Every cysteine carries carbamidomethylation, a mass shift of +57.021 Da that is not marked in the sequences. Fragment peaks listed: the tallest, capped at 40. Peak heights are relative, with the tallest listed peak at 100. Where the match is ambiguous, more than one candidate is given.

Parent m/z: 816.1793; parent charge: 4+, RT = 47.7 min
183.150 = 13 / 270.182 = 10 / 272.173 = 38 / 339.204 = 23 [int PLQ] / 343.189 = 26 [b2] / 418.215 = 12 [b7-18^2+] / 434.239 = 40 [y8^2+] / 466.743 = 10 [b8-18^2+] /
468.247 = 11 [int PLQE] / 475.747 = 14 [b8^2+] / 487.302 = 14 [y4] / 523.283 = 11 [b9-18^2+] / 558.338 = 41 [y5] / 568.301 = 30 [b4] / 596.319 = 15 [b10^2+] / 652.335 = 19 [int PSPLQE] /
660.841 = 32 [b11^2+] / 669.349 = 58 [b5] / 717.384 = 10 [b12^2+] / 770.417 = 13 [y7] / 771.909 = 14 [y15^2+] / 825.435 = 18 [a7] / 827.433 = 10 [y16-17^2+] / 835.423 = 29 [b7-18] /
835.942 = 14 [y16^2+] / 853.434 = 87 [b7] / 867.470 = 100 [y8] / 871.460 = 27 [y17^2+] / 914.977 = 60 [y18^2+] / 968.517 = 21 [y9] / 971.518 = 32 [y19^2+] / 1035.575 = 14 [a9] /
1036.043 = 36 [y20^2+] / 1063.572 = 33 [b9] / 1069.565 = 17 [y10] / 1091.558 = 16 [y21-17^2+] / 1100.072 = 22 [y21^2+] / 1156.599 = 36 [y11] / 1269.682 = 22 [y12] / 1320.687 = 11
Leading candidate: RWPQTPSPLQELSAQSSVLSTTPPDAPSRK
Certainty: very strong
Modifications: none | Precursor error: +2.8 ppm | Explained intensity: 93% | Cleavages seen: 20 of 29 | Species: Homo sapiens | Stretches of unproven order: R1-W2, P3-Q4, P6-S7, S16-V18, P24-D25, P27-K30

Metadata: Organism: Homo sapiens. Enzyme: trypsin. Fragmentation technique: HCD.